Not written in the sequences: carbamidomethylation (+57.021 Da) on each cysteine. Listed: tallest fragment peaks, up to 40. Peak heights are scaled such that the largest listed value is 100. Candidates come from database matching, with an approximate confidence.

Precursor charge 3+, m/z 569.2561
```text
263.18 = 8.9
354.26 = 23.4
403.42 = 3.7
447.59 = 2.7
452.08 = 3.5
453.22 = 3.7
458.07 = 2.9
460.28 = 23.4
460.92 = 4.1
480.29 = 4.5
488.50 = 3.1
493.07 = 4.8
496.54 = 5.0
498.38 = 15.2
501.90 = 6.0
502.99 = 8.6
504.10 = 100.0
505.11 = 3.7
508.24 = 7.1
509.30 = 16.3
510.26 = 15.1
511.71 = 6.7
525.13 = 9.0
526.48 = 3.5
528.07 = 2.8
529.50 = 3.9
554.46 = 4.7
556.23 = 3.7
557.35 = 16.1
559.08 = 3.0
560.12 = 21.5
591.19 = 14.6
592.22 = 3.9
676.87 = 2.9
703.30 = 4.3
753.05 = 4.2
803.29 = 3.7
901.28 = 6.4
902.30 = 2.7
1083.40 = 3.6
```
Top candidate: VRHDT(ph)PDLS(ph)PPRR
Reliability: high
Competing matches: nothing close
Mods: phosphorylation on T5 and phosphorylation on S9 | Elemental formula: C65H110N24O26P2 | Calculated mass: 1704.7498 Da | Order not fixed by the main ion series: V1-T5, P6-D7, L8-S9, P10-R13
Assigned peaks:
| m/z | ion |
|---|---|
| 354.26 | y6-H3PO4++ |
| 403.42 | y6++ |
| 460.28 | y8-H3PO4++ |
| 509.30 | y8++ |
| 525.13 | y4 |
| 676.87 | y11-H3PO4++ |
| 803.29 | b7-H3PO4 |
| 901.28 | b7 |
| 902.30 | b7 13C |
| 1083.40 | b9-H3PO4 |

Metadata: The sample was taken from Mus musculus. These spectra were measured on LTQ Orbitrap Elite. Low-resolution MS/MS; allow 0.5 m/z on fragment masses.